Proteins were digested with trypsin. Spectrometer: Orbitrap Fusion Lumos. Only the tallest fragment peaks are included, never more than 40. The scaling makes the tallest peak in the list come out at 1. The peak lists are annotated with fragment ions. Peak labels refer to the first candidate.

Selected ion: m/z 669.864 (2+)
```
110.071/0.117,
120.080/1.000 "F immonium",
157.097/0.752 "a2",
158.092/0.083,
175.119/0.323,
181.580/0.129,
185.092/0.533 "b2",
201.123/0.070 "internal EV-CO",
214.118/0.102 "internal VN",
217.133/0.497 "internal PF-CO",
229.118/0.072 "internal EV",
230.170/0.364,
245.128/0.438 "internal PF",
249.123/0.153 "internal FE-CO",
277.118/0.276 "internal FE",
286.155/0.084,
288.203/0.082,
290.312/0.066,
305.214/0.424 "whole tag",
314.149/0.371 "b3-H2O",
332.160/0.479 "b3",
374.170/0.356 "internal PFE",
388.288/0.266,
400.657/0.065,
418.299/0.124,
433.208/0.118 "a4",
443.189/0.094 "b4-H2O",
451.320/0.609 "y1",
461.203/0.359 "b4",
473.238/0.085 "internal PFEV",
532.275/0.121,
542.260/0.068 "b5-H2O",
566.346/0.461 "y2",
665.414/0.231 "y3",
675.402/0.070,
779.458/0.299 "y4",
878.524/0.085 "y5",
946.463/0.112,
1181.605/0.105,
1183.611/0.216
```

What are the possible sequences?
1. SPFEVNVDK[+304.2071] (prob. 0.99)

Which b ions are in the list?
b2, b3 and b4.